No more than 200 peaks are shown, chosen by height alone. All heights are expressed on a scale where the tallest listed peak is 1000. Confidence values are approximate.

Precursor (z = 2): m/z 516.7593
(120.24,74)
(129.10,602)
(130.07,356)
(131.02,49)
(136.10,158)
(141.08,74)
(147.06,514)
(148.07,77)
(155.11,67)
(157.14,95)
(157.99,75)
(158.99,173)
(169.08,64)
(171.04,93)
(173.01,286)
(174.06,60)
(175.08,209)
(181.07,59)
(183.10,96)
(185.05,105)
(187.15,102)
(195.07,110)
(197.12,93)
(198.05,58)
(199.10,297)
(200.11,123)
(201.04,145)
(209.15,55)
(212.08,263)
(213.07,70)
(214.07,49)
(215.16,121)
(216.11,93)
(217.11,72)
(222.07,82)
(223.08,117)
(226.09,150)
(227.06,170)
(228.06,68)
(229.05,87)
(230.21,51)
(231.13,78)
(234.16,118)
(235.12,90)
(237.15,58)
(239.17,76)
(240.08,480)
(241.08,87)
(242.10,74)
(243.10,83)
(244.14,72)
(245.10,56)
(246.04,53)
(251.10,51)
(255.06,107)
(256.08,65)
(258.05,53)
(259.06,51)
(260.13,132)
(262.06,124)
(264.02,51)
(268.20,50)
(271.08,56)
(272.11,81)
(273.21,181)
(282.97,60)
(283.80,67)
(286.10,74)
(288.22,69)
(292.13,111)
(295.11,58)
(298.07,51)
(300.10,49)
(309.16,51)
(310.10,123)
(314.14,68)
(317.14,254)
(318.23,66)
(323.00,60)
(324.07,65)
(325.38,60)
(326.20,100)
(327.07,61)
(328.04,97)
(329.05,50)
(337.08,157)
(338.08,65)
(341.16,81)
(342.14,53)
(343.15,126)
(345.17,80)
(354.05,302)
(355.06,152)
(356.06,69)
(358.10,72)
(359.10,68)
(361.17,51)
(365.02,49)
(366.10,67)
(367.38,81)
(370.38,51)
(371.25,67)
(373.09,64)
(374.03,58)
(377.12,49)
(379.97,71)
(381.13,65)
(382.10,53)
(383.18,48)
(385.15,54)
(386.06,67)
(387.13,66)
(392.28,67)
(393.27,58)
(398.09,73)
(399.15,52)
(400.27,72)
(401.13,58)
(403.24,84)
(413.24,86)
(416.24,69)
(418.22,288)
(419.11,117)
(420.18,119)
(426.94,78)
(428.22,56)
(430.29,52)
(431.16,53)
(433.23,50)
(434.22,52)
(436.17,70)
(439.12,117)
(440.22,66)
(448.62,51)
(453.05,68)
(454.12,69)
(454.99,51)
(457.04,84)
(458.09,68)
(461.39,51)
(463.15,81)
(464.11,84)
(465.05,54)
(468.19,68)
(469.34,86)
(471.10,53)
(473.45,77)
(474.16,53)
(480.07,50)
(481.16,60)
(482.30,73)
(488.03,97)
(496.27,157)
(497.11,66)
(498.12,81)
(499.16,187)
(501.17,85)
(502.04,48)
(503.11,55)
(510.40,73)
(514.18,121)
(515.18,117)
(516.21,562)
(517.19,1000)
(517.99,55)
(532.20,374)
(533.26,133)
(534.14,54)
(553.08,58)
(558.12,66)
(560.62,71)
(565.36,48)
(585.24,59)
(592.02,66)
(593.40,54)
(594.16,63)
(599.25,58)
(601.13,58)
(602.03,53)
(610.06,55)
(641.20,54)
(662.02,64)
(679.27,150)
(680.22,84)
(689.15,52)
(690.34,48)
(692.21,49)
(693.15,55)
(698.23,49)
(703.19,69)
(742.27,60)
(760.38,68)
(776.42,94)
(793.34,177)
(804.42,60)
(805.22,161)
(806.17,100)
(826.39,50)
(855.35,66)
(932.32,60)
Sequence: [Ammonia-loss]-QQNFNTGIK
Estimated probability: 99%
Alternatives: none in contention
Modified residues: ammonia loss on the N-terminus; Elemental formula: C45H69N13O15; Calculated monoisotopic mass: 1031.5036 Da; Backbone bonds with an ion: 7 of 8; Source protein: Spectrin alpha chain, non-erythrocytic 1 (Sptan1, P16086); Precursor neutral mass: 1031.504 Da; Order not fixed by the main ion series: Q1-Q2
Assignments: 129.10 (y1-H2O); 147.06 (y1); 212.08 (a2); 240.08 (b2); 260.13 (y2); 317.14 (y3); 337.08 (b3-NH3); 354.05 (b3); 418.22 (y4); 501.17 (b4); 532.20 (y5); 533.26 (y5 13C); 679.27 (y6); 680.22 (y6 13C); 698.23 (b6-H2O); 793.34 (y7)

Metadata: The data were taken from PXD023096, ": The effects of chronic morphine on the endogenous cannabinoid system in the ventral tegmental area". The origin of the sample is Rattus norvegicus. Experimental condition: strain: Sprague Dawley; material: ventral tegmental area tissue; extract: RIPA lysate, SDS-PAGE in-gel trypsin digest. Spectrometer: Orbitrap Fusion Lumos. Fragment masses are of low resolution, good to about 0.5 m/z.